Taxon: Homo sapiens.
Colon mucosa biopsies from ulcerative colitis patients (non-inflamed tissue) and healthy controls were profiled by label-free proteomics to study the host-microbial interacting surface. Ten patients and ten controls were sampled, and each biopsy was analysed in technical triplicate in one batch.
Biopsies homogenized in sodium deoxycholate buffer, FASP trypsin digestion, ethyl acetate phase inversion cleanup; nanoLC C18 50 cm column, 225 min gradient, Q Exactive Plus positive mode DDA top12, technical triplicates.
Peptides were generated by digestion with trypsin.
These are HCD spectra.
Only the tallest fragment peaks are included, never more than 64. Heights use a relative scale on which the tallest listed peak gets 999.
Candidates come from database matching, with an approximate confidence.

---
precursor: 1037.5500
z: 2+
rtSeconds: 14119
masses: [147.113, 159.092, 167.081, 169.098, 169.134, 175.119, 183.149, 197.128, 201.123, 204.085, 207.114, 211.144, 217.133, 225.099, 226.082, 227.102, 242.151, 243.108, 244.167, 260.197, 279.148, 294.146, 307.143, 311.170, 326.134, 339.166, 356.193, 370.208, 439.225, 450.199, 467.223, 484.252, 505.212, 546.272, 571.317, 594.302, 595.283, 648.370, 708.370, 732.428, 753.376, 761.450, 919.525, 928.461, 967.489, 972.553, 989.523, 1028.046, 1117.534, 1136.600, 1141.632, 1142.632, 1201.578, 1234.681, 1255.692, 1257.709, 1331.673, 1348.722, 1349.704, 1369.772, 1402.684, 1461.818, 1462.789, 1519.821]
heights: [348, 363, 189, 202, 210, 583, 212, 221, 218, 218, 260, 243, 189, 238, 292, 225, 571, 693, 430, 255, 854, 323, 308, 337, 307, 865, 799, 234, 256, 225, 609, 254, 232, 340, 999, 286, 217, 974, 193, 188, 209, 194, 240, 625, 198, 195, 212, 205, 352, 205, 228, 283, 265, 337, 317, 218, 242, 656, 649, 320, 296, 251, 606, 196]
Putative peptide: QNLQQLN(deam)SDISAITTWLK (low); alternatively QNLQQLNSDISAITTWLK via the M+1 peak (low)
From protein: Nesprin-2 (SYNE2, Q8WXH0) | Observed mass: 2073.085 Da
Ions assigned, taking the likeliest candidate: y1 147.113 | Imm-W 159.092 | b2-H2O 225.099 | b2-NH3 226.082 | b2 243.108 | y2 260.197 | b3-NH3 339.166 | b3 356.193 | internal LQQ 370.208 | b4-NH3 467.223 | b4 484.252 | b5-H2O 594.302 | b5-NH3 595.283 | y5 648.370 | b6-NH3 708.370 | y6 761.450 | y8 919.525 | y11 1234.681 | y12-H2O 1331.673 | y12 1349.704 | y13 1462.789